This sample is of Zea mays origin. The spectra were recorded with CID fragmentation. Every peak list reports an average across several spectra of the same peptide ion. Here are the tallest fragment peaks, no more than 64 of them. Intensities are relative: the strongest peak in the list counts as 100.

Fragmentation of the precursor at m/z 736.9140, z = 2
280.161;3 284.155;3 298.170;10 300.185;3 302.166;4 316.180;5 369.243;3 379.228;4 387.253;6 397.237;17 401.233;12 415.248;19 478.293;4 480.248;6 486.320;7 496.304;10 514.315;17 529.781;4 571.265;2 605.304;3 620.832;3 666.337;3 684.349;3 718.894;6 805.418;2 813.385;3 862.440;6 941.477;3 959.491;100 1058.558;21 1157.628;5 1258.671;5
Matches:
1. ITTVVPGTVESIEK [0.99]
Monoisotopic mass: 1471.8134 Da
Explained intensity: 91%
Bond coverage: 7 of 13
Stretches of unproven order: I1-T2, T8-V9, E10-K14
Peak labels: 959.491 y9, 1058.558 y10, 415.248 b4, 397.237 b4-18, 514.315 b5, 401.233 int(TTVV), 298.170 b3-18, 496.304 b5-18, 486.320 a5, 387.253 a4, 862.440 y8, 480.248 y9^2, 1258.671 y12, 316.180 b3, 1157.628 y11, 302.166 int(TTV), 529.781 y10^2, 284.155 int(TTV-18), 300.185 int(TVV), 941.477 y9-18, 620.832 y12-18^2, 605.304 y5, 571.265 int(PGTVES), 805.418 y7